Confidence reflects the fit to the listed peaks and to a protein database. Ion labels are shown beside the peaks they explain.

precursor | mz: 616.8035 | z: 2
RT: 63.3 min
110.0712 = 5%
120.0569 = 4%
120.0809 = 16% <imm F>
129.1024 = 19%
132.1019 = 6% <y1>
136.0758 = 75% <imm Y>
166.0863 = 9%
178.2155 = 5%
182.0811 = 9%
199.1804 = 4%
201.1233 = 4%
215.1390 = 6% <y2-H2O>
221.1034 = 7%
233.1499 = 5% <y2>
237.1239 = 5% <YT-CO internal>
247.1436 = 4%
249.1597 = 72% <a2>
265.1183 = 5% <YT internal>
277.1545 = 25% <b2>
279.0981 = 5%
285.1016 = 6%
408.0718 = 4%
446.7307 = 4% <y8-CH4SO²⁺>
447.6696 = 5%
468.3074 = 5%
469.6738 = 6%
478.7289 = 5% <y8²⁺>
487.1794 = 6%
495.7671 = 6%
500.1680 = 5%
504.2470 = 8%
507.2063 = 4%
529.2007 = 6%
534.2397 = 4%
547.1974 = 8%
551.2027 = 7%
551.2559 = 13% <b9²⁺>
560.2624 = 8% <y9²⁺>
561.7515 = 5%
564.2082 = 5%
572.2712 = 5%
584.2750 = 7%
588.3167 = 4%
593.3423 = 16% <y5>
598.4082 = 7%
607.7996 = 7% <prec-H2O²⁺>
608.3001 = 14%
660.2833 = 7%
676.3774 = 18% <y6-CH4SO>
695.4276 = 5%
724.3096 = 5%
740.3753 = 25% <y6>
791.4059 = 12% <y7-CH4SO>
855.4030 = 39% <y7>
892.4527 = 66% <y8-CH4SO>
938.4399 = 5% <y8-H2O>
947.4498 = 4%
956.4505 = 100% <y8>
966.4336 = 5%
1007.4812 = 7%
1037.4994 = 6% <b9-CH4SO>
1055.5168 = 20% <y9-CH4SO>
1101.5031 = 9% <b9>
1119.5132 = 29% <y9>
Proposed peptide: IYTDM[Oxidation]GRFTI (prob. 0.99)
Theoretical neutral mass: 1231.5907 Da; Precursor error: +1.4 ppm; Intensity explained: 72%; Bonds covered: 7 of 9; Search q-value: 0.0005; Order not shown by the fragments: G6-F8

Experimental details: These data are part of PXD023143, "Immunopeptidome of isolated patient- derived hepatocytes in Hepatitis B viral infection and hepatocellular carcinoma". The sample material stems from Homo sapiens. Sample conditions: extract: HLA-I bound peptides (immunoprecipitation). Proteolytic digestion was not part of the sample preparation. How were the spectra acquired? On Orbitrap Fusion Lumos, using HCD.